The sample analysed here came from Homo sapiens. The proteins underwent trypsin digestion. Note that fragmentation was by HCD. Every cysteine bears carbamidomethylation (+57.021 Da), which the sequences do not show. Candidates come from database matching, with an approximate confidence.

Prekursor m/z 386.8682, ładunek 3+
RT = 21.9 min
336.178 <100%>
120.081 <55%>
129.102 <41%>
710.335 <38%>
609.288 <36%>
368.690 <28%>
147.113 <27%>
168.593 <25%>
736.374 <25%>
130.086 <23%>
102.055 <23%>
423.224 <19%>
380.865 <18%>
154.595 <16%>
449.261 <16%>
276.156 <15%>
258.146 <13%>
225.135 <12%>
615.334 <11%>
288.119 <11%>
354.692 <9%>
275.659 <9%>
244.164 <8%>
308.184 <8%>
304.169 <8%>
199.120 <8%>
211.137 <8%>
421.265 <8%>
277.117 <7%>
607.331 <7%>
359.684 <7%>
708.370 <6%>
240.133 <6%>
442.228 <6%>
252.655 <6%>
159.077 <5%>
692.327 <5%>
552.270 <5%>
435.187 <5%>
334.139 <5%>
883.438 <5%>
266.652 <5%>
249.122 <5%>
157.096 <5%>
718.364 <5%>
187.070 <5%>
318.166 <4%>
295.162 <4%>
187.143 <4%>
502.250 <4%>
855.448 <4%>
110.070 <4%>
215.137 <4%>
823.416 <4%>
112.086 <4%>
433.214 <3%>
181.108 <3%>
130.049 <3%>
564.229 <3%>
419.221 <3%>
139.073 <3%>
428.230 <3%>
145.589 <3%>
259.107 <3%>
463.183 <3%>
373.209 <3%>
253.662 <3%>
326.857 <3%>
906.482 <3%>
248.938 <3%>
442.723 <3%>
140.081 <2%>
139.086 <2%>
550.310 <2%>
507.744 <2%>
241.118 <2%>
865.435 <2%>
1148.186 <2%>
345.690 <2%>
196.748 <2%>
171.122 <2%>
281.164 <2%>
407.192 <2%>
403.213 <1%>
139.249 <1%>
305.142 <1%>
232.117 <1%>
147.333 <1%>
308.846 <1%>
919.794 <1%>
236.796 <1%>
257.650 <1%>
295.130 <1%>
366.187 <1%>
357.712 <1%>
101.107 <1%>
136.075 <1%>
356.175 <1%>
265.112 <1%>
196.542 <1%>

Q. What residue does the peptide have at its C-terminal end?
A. Lysine, i.e. K.

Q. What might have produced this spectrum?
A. [+42.0106]-RHLTGEFEK [99%]

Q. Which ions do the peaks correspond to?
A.
b2: 336.178
imm. F: 120.081
y1-H2O: 129.102
y6: 710.335
y5: 609.288
b6++: 368.690
y1: 147.113
b2++: 168.593
b6: 736.374
y1-NH3: 130.086
imm. E: 102.055
y3: 423.224
precursor-H2O+++: 380.865
b3: 449.261
y2: 276.156
y2-H2O: 258.146
b3++: 225.135
internal TGE: 288.119
b4++: 275.659
a2: 308.184
b5++: 304.169
b1: 199.120
a3: 421.265
internal EF: 277.117
b5: 607.331
b6-H2O++: 359.684
b7++: 442.228
internal TG: 159.077
y6-H2O: 692.327
y4: 552.270
internal TGEF: 435.187
internal GEF: 334.139
b7: 883.438
b4-H2O++: 266.652
internal EF-CO: 249.122
b6-H2O: 718.364
internal GE: 187.070
b2-H2O: 318.166
b5-H2O++: 295.162
internal LT-CO: 187.143
a7: 855.448
imm. H: 110.070
internal LT: 215.137
y7: 823.416
imm. R-NH3: 112.086
b7-H2O++: 433.214
internal EF-H2O: 259.107
internal GEFE: 463.183
b4: 550.310
b7-H2O: 865.435
a1: 171.122
imm. K: 101.107

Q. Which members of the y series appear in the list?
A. y1, y2, y3, y4, y5, y6 and y7.

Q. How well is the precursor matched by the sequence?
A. Using the theoretical m/z of 386.8683, one obtains an error of -0.1 ppm.